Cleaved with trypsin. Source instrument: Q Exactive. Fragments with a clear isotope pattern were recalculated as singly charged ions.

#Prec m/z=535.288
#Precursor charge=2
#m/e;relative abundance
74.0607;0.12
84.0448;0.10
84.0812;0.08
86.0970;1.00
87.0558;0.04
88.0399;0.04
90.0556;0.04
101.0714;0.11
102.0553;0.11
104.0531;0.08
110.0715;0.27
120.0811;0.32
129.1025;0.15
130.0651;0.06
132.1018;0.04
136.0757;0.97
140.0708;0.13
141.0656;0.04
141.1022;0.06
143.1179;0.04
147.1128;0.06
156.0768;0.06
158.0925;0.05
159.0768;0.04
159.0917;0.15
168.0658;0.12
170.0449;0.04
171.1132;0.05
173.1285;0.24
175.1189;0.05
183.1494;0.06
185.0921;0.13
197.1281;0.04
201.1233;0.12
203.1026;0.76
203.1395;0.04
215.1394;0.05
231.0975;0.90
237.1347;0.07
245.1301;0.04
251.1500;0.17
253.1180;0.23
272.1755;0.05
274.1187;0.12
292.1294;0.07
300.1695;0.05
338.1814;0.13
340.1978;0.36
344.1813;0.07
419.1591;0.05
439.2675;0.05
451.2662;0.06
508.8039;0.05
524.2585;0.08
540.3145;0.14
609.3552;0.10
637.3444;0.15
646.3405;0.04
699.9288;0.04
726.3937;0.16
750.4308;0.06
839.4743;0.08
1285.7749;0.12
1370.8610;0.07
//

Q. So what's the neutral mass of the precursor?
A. 1068.561 Da, obtained as 2 × (m/z − 1.00728).

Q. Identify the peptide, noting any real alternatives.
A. TELWTVHLA
Assignment confidence: 99%

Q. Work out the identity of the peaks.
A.
ion	m/z
a1	74.06
imm E-H2O	84.04
imm L/I	86.10
y1	90.06
imm E	102.06
imm H	110.07
imm W	159.09
internal TV-CO	173.13
internal TV	201.12
a2	203.10
y2	203.14
b2	231.10
internal VH	237.13
internal HL	251.15
internal LW-CO	272.18
internal LW	300.17
internal TVH	338.18
y3	340.20
b3	344.18
y4	439.27
internal TVHL	451.27
internal WTVH	524.26
y5	540.31
y6	726.39
y7	839.47

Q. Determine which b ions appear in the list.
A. b2 and b3.

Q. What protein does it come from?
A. Fascin (NEMVEDRAFT_v1g182068, A7RUD3), residues 118 to 126.

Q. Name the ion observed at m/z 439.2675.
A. The peak at m/z 439.2675 belongs to y4, i.e. the last 4 residues (VHLA), charge 1+.

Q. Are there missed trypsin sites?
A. None present.